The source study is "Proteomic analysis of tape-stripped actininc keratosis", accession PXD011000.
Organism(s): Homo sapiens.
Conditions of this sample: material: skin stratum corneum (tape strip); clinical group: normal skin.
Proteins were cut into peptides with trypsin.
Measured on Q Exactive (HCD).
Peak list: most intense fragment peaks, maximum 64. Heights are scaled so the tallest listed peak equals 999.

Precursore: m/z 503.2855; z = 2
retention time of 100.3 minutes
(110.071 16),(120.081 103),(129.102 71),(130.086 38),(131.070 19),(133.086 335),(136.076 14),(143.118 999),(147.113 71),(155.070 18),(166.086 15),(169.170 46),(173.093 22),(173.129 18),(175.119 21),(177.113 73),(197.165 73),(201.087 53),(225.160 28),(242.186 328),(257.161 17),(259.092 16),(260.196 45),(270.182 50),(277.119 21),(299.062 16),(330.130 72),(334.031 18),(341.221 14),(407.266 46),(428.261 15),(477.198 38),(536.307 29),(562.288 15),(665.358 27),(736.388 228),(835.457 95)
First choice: (+57.02)-IVAEEFLK - 0.90
Modifications: carbamidomethylation on the N-terminus
Precursor error: +2.2 ppm
Measured neutral mass: 1004.556 Da
Residues the ladder does not order: none
Fragment ions: 147.11: y1 | 260.20: y2 | 407.27: y3 | 536.31: y4 | 736.39: y6 | 835.46: y7 | 270.18: b2 | 341.22: b3 | 129.10: y1-H2O | 130.09: y1-NH3 | 143.12: a1 | 242.19: a2 | 173.09: int. AE-CO | 201.09: int. AE | 259.09: int. EE | 277.12: int. EF | 330.13: int. AEE | 477.20: int. AEEF | 120.08: imm F